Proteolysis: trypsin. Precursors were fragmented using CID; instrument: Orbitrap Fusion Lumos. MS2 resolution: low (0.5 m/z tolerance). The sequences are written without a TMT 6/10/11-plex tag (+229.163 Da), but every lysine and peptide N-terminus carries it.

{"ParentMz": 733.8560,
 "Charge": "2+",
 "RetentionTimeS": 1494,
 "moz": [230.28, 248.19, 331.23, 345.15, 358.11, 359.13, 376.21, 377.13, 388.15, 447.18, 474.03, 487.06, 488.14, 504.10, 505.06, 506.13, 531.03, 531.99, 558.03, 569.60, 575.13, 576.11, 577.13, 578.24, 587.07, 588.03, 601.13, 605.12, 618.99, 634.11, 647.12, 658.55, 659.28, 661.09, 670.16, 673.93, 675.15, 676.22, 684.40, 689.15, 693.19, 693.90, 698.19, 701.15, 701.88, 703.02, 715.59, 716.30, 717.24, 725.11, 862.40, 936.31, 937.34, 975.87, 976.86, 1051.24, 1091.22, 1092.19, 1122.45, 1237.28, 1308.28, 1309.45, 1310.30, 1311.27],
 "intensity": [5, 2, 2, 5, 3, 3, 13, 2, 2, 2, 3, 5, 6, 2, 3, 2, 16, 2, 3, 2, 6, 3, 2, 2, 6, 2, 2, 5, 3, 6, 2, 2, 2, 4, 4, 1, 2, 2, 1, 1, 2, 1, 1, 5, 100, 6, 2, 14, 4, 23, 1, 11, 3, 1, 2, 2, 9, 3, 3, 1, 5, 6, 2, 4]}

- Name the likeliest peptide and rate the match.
  DADSDENDK
Confidence: high, 98%

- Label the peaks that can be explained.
  345.15 is b(1), 358.11 is y(1)-18, 376.21 is y(1), 377.13 is y(1) 13C, 388.15 is a(2), 474.03 is y(2)-17, 531.03 is b(3), 531.99 is b(3) 13C, 587.07 is y(3)-18, 588.03 is y(3)-18 13C, 605.12 is y(3), 716.30 is y(4)-18, 936.31 is y(6), 937.34 is y(6) 13C, 1091.22 is b(8), 1092.19 is b(8) 13C, 1122.45 is y(8)